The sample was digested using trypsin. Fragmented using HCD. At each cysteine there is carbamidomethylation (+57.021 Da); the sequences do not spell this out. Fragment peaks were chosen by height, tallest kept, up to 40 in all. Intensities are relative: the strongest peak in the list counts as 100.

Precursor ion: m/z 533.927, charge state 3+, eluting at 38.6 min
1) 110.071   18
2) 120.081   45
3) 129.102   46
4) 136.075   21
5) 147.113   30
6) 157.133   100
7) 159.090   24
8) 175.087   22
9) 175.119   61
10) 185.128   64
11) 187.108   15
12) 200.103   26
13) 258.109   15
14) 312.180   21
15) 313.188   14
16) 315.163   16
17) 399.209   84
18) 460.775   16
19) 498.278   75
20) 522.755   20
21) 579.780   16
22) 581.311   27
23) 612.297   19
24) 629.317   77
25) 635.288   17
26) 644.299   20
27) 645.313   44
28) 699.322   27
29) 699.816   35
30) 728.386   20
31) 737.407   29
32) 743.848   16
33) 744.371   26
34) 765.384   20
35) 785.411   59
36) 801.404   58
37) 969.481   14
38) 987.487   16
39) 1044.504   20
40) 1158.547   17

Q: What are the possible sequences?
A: LAQENGWGVM[Oxidation]VSHR
Chance of being right: 90%
Alternatives: LAQENGW[Oxidation]GVMVSHR (prob. 10%)

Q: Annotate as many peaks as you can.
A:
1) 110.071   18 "immonium H"
2) 120.081   45 "?"
3) 129.102   46 "?"
4) 136.075   21 "?"
5) 147.113   30 "?"
6) 157.133   100 "a2"
7) 159.090   24 "immonium W"
8) 175.087   22 "?"
9) 175.119   61 "y1"
10) 185.128   64 "b2"
11) 187.108   15 "internal-VS"
12) 200.103   26 "internal-AQ"
13) 258.109   15 "internal-QE"
14) 312.180   21 "y2"
15) 313.188   14 "b3"
16) 315.163   16 "?"
17) 399.209   84 "y3"
18) 460.775   16 "?"
19) 498.278   75 "y4"
20) 522.755   20 "y9++"
21) 579.780   16 "y10++"
22) 581.311   27 "y5-CH4SO"
23) 612.297   19 "y11-CH4SO++"
24) 629.317   77 "?"
25) 635.288   17 "y11-H2O++"
26) 644.299   20 "y11++"
27) 645.313   44 "y5"
28) 699.322   27 "y12-H2O++"
29) 699.816   35 "y12-NH3++"
30) 728.386   20 "?"
31) 737.407   29 "y7-CH4SO"
32) 743.848   16 "y13++"
33) 744.371   26 "?"
34) 765.384   20 "?"
35) 785.411   59 "?"
36) 801.404   58 "y7"
37) 969.481   14 "y8-H2O"
38) 987.487   16 "y8"
39) 1044.504   20 "y9"
40) 1158.547   17 "y10"

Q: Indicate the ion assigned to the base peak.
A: The peak at m/z 157.133 is assigned to a2, which represents the first 2 residues (LA), charge 1+, minus CO.

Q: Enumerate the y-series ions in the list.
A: y1, y2, y3, y4, y5, y7, y8, y9, y10, y11 and y13.

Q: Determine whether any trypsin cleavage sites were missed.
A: Zero.